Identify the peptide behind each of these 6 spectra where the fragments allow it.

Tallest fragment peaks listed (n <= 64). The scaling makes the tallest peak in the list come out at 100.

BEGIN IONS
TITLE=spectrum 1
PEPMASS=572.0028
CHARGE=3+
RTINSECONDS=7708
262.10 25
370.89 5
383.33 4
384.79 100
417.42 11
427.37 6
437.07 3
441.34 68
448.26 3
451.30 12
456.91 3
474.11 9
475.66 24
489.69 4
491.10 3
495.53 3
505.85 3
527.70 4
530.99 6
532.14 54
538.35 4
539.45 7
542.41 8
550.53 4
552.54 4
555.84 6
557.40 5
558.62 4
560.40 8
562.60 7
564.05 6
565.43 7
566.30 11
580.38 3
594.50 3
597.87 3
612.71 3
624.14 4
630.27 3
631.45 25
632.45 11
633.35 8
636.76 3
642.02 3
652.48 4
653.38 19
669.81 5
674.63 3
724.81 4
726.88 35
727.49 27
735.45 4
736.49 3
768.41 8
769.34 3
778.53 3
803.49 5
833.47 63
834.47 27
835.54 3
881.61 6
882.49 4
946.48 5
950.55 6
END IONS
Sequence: [+304.2071]-NIVHLPVFLN[+0.9840]SR 0.98
Labelled peaks: y2 at 262.10; b4^2+ at 384.79; y7^2+ at 417.42; b5^2+ at 441.34; y8^2+ at 474.11; b2 at 532.14; y9^2+ at 542.41; precursor-H2O^3+ at 566.30; b3 at 631.45; b3 13C at 632.45; b10^2+ at 726.88; b4 at 768.41; b4 13C at 769.34; y7 at 833.47; y7 13C at 834.47; b5 at 881.61; b5 13C at 882.49; y8 at 946.48

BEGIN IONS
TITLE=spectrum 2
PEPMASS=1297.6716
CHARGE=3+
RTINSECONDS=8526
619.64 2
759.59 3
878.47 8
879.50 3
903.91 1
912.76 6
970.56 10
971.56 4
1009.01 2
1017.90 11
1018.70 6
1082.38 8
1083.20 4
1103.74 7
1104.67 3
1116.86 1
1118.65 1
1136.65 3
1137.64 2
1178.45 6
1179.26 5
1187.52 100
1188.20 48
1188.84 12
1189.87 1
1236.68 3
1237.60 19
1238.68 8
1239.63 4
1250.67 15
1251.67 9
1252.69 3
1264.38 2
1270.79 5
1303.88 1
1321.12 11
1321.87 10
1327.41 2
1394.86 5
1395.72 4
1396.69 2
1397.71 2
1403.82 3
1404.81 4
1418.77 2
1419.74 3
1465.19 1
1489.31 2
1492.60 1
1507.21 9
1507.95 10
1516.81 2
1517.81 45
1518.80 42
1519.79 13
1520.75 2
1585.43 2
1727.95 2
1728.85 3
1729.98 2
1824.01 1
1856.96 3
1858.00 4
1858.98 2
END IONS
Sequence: [+304.2071]-GDGESQPQFPAVPLEPLPTTEGTPGLPLQQ[+0.9840]AEER 0.20 or [+304.2071]-GDGESQPQFPAVPLEPLPTTEGTPGLPLQ[+0.9840]QAEER 0.20 or [+304.2071]-GDGESQPQFPAVPLEPLPTTEGTPGLPLQQAEER selected as M+1 0.10 or [+304.2071]-GDGESQPQ[+0.9840]FPAVPLEPLPTTEGTPGLPLQQAEER 0.10
Labelled peaks (best match): b6 at 878.47; b6 13C at 879.50; y19-H2O^2+ at 1009.01; y19^2+ at 1017.90; y22^2+ at 1187.52; y23^2+ at 1237.60; y11 at 1238.68; y11 13C at 1239.63; b9 at 1250.67; b9 13C at 1251.67; y25^2+ at 1321.12; y26^2+ at 1394.86; b11 at 1418.77; y28^2+ at 1507.21; b12 at 1517.81; b12 13C at 1518.80; b15 at 1856.96

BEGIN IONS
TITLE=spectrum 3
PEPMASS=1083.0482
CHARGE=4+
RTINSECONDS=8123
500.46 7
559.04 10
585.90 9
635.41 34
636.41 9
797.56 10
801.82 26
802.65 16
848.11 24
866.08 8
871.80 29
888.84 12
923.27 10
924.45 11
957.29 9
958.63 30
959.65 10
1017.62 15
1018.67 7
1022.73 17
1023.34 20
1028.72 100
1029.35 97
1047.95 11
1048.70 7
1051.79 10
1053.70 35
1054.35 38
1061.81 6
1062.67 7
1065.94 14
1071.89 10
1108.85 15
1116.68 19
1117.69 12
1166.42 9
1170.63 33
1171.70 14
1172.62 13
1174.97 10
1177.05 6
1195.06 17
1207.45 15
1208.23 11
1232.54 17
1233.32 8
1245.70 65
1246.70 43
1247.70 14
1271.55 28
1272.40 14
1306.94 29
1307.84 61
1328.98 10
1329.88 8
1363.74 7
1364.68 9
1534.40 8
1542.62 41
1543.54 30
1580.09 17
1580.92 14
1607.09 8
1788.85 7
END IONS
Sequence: [+304.2071]-YSFVSEVEPNDTDPLDSN[+0.9840]VANQK[+304.2071]PFESGSDK[+304.2071] 0.35 or [+304.2071]-YSFVSEVEPN[+0.9840]DTDPLDSNVANQK[+304.2071]PFESGSDK[+304.2071] 0.35 or [+304.2071]-YSFVSEVEPNDTDPLDSNVAN[+0.9840]QK[+304.2071]PFESGSDK[+304.2071] 0.10 or [+304.2071]-YSFVSEVEPNDTDPLDSNVANQK[+304.2071]PFESGSDK[+304.2071] selected as M+1 0.05
Labelled peaks (best match): b7^2+ at 559.04; y8^2+ at 585.90; y3-H2O at 635.41; y5 at 797.56; y10^2+ at 866.08; y11^2+ at 923.27; y21^3+ or y12^2+ at 958.63; b6 at 1017.62; b6 13C at 1018.67; y14^2+ or y24-H2O^3+ at 1065.94; y24^3+ at 1071.89; b7 at 1116.68; b7 13C at 1117.69; y8 at 1170.63; y8 13C at 1171.70; y27^3+ at 1177.05; b8 at 1245.70; b8 13C at 1246.70; y18^2+ at 1271.55; y23^2+ at 1542.62

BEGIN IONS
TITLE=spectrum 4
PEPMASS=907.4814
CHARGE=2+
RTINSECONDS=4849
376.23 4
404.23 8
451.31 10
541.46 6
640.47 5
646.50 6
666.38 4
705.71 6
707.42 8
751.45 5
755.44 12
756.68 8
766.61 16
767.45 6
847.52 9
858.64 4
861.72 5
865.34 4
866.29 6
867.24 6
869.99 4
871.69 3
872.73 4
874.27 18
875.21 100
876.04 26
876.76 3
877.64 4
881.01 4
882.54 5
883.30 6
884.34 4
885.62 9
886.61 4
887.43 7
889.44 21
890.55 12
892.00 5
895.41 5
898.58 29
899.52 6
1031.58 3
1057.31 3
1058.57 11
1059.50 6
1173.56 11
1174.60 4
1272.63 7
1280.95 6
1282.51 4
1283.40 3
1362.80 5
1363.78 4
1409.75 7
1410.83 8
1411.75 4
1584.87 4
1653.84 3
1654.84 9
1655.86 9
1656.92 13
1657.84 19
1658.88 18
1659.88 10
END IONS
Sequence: [+304.2071]-VHVDC[+57.0215]MTSQK[+304.2071] selected as M+1 0.99
Labelled peaks: a1 at 376.23; b1 at 404.23; y1 at 451.31; b2 at 541.46; b3 at 640.47; y3 at 666.38; b4 at 755.44; y4 at 767.45; a5 at 887.43; y6 at 1058.57; y6 13C at 1059.50; y7 at 1173.56; y7 13C at 1174.60; y8 at 1272.63; b9 at 1362.80; b9 13C at 1363.78; y9 at 1409.75; y9 13C at 1410.83

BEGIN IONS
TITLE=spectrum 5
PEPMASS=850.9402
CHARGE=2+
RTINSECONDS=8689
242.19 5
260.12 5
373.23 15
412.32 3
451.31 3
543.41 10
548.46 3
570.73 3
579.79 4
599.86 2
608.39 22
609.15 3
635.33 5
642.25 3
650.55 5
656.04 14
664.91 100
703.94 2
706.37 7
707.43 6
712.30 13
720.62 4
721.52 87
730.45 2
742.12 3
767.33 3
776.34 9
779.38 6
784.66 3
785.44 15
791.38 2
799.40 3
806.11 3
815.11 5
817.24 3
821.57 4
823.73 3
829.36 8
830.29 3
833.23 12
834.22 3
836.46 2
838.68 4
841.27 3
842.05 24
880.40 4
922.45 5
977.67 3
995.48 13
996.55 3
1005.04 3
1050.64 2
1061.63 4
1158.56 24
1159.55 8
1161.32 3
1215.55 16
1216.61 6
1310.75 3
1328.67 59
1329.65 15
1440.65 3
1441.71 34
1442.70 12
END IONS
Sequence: [+304.2071]-NTDGSTDYGILQI 0.99
Labelled peaks: y2-H2O at 242.19; y2 at 260.12; y3 at 373.23; y5 at 543.41; b3 at 635.33; y6 at 706.37; b5 at 779.38; y7 at 821.57; precursor-H2O^2+ at 842.05; b6 at 880.40; y8 at 922.45; b7 at 995.48; b7 13C at 996.55; b8 at 1158.56; b8 13C at 1159.55; b9 at 1215.55; b9 13C at 1216.61; b10-H2O at 1310.75; b10 at 1328.67; b10 13C at 1329.65; b11 at 1441.71; b11 13C at 1442.70

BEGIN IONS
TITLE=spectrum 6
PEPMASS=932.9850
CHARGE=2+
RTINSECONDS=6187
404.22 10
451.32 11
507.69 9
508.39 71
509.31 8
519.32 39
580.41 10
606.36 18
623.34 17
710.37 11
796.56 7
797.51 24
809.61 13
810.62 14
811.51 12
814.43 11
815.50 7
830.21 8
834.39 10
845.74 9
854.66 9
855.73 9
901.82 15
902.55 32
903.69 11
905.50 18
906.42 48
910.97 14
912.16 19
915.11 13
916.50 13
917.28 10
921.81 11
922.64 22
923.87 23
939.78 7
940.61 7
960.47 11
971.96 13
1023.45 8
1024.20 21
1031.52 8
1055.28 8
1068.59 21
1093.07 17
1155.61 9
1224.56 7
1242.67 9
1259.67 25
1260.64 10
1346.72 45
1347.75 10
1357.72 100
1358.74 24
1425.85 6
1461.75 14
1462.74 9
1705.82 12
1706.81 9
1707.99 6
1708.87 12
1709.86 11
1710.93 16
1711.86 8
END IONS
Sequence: [+304.2071]-VDSPMAYSSN[+0.9840]GK[+304.2071] 0.99
Labelled peaks: b1 at 404.22; y1 at 451.32; y2 at 508.39; y2 13C at 509.31; b2 at 519.32; b3 at 606.36; y3 at 623.34; y4 at 710.37; y5 at 797.51; b5 at 834.39; b6 at 905.50; precursor-H2O^2+ at 923.87; y6 at 960.47; y7 at 1031.52; b7 at 1068.59; b8 at 1155.61; b9-H2O at 1224.56; b9 at 1242.67; y9 at 1259.67; y9 13C at 1260.64; y10 at 1346.72; y10 13C at 1347.75; b10 at 1357.72; b10 13C at 1358.74; y11 at 1461.75; y11 13C at 1462.74

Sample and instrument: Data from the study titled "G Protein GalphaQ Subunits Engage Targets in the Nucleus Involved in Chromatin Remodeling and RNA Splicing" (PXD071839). Sample species: Homo sapiens. Biotin labeling (500 µM, 1 h), streptavidin pulldown, on-bead trypsin digestion, TMT10plex labeling, high-pH reversed-phase fractionation into 8 fractions; nano-LC C18 on Orbitrap Fusion with multinotch SPS-MS3; Proteome Discoverer 2.4. Conditions of this sample: strain: HEK293A; material: cells; extract: streptavidin pulldown of biotinylated proteins; multiplexed conditions: Galphaq(Q209L)-TurboID, Galphaq(wild type)-TurboID, TurboID-CaaX control. Proteolysis was carried out with trypsin. Instrument and fragmentation method: Orbitrap Fusion, CID. Fragments were measured at unit resolution, so match them within 0.5 m/z.